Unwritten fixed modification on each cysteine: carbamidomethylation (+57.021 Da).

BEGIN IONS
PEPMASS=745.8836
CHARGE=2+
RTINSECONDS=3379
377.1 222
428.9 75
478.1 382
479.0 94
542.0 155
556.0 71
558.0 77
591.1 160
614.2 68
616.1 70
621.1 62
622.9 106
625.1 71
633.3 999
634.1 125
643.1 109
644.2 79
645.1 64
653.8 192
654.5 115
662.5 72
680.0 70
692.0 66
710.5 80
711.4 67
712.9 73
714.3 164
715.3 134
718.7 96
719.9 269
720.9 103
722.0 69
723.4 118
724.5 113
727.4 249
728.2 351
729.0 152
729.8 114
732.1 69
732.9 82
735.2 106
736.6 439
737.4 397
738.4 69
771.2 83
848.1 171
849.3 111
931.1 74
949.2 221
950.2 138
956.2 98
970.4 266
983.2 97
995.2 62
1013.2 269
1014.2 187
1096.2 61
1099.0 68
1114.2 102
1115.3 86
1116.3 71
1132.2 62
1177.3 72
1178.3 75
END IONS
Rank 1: ALEDLTQELTTEK (0.99)
Modified residues: none
Bond coverage: 9 of 12
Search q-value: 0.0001
Order not fixed by the main ion series: A1-L2, T11-K13
Fragment ions: 377.1: y3, 478.1: y4, 591.1: y5, 719.9: y6, 848.1: y7, 949.2: y8, 1177.3: y10, 653.8: y11²⁺, 428.9: b4, 542.0: b5, 643.1: b6, 771.2: b7, 1013.2: b9, 1114.2: b10, 931.1: y8-H2O, 625.1: b6-H2O, 995.2: b9-H2O, 1096.2: b10-H2O, 736.6: prec-H2O²⁺, 479.0: y4 isotope, 720.9: y6 isotope, 849.3: y7 isotope, 950.2: y8 isotope, 1014.2: b9 isotope, 1115.3: b10 isotope

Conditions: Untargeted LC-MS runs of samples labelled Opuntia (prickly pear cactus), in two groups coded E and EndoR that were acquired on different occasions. Digest: trypsin. Spectra were acquired by CID fragmentation. Low-resolution MS/MS; allow 0.5 m/z on fragment masses.